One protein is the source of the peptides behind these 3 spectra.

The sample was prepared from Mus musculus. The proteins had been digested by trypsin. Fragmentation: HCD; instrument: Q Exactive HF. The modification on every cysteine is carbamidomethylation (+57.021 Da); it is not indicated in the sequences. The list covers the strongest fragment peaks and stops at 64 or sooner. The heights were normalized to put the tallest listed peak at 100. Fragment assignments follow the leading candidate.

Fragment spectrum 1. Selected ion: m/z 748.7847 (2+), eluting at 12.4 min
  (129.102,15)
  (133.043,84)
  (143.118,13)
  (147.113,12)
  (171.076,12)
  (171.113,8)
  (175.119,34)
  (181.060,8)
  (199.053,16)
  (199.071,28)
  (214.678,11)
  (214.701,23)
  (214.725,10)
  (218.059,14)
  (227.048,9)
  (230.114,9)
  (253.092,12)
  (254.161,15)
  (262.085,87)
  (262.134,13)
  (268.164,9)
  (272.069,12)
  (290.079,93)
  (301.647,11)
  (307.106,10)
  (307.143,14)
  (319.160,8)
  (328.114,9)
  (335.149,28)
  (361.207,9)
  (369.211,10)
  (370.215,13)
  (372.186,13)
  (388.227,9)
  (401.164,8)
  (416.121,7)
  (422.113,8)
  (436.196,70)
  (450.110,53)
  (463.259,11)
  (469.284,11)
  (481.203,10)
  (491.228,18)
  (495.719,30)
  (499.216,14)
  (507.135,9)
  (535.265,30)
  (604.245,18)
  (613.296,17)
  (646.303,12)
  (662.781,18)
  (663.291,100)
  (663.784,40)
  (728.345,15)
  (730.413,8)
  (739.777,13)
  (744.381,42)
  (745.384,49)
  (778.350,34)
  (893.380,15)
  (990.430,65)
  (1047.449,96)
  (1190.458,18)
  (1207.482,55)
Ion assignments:
  133.04 a1
  175.12 y1
  218.06 internal-CG
  262.09 a2
  272.07 b2-H2O
  290.08 b2
  328.11 internal-PDD
  335.15 y2
  422.11 a3
  436.20 y3
  450.11 b3
  495.72 y8++
  507.14 b4
  535.27 y4
  604.25 y10++
  646.30 y5-NH3
  739.78 parent-H2O++
  778.35 y6
  893.38 y7
  990.43 y8
  1047.45 y9
  1190.46 y10-NH3
  1207.48 y10
Top hit: CECGPDDQVTCR [almost certain]

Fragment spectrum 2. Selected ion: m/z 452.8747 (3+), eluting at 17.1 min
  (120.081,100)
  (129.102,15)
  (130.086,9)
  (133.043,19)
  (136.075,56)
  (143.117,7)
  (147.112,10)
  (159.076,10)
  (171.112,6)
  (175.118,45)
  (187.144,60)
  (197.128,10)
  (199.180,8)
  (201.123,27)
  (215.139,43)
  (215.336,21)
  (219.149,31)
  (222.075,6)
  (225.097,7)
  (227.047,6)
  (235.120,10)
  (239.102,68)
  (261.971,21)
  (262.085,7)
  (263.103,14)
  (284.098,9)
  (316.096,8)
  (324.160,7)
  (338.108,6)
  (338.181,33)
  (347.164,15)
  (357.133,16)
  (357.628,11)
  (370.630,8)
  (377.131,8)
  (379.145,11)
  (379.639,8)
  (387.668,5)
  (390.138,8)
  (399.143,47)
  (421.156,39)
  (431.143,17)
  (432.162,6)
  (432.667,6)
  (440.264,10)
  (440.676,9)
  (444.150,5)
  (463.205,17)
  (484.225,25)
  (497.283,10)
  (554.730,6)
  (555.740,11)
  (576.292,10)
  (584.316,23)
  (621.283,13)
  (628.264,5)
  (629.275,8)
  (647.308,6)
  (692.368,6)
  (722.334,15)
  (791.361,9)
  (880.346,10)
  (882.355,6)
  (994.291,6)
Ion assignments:
  120.08 imm(F)
  133.04 imm(C(cam))
  175.12 y1
  219.15 a2
  347.16 y3
  399.14 internal-CTH
  484.23 y4
  555.74 y9++
  621.28 y5
  629.28 y10++
  722.33 y6
  882.36 y7
Top hit: VFDLCTHHGDR [almost certain]

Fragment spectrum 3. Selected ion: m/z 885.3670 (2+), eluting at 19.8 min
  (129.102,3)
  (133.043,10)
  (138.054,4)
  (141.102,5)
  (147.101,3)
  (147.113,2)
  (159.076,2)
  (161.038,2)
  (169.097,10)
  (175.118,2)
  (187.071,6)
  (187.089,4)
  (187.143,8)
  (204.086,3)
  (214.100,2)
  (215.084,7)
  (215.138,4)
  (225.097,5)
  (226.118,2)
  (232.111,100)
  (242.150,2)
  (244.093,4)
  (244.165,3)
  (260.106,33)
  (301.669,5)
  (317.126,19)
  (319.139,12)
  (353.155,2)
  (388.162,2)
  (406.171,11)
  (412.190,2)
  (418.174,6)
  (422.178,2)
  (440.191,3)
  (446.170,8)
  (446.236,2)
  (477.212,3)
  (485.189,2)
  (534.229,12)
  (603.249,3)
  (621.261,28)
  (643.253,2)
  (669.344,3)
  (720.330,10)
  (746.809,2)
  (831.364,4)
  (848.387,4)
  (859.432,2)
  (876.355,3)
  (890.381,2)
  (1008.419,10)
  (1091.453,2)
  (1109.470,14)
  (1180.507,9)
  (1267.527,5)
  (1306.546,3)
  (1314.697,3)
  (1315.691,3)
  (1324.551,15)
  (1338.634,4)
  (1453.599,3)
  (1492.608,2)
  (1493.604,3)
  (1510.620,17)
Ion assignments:
  133.04 a1
  159.08 internal-SA
  187.07 internal-GE
  225.10 internal-SH
  232.11 a2
  244.09 internal-GEG
  260.11 b2
  317.13 b3
  319.14 y2
  353.16 internal-GASH
  388.16 y3-H2O
  406.17 y3
  418.17 a4
  446.17 b4
  477.21 y4
  534.23 y5
  603.25 y6-H2O
  621.26 y6
  643.25 b7-H2O
  720.33 y7
  746.81 y15-H2O++
  831.36 y8-NH3
  848.39 y8
  876.36 parent-H2O++
  1008.42 y9
  1091.45 y10-H2O
  1109.47 y10
  1180.51 y11
  1267.53 y12
  1306.55 y13-H2O
  1324.55 y13
  1453.60 y14
  1492.61 y15-H2O
  1493.60 y15-NH3
  1510.62 y15
Top hit: CVGEGSATCQVSGASHY [almost certain]

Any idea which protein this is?
Mucin-2 (Fcgbpl1, E9PVG8).